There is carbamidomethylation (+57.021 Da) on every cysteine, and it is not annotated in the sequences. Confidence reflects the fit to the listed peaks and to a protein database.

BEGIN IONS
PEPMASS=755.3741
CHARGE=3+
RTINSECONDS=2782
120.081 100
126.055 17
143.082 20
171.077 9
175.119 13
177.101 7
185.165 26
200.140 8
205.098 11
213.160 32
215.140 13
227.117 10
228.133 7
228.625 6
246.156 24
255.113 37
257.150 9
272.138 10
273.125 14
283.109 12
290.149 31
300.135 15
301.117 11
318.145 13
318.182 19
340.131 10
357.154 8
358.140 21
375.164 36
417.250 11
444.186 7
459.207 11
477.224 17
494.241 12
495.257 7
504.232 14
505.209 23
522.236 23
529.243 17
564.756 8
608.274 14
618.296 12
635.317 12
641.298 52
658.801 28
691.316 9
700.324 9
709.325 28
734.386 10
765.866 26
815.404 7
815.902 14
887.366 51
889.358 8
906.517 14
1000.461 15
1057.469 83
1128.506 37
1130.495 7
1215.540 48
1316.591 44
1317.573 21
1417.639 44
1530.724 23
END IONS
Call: (ac)-QFGFIVLTTSAGIMDHEEAR, probability 85%
PTMs: acetylation on the N-terminus | Molecular formula: C100H154N26O32S | Theoretical neutral mass: 2263.0943 Da | Precursor mass error: +2.7 ppm | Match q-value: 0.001 | Protein: Small ribosomal subunit protein uS8 (RPS15A, P62244) | Location: 98-117 | Stretches of unproven order: M14-D15, H16-E18
Peak assignments: 120.081 -> imm(F); 143.082 -> a1; 171.077 -> b1; 175.119 -> y1; 177.101 -> int(FG-CO); 185.165 -> int(IV-CO); 205.098 -> int(FG); 213.160 -> int(IV); 215.140 -> int(LT); 246.156 -> y2; 290.149 -> a2; 300.135 -> b2-H2O; 301.117 -> b2-NH3; 318.145 -> b2; 318.182 -> int(GFI); 357.154 -> b3-H2O; 358.140 -> b3-NH3; 375.164 -> b3; 417.250 -> int(GFIV); 444.186 -> y7++; 494.241 -> a4; 505.209 -> b4-NH3; 522.236 -> b4; 529.243 -> y9++; 564.756 -> y10++; 608.274 -> y11++; 618.296 -> b5-NH3; 635.317 -> b5; 641.298 -> y5; 658.801 -> y12++; 700.324 -> y13-H2O++; 709.325 -> y13++; 734.386 -> b6; 765.866 -> y14++; 815.404 -> y15++; 815.902 -> y15++ isotope; 887.366 -> y7; 1000.461 -> y8; 1057.469 -> y9; 1128.506 -> y10; 1215.540 -> y11; 1316.591 -> y12; 1417.639 -> y13; 1530.724 -> y14

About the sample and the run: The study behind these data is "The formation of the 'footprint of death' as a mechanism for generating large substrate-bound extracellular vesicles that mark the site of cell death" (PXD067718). Organism: Homo sapiens. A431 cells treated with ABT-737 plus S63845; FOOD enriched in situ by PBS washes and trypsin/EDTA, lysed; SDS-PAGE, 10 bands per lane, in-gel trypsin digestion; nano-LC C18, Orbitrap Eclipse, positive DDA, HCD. Digest: trypsin. Measured on Orbitrap Eclipse (HCD).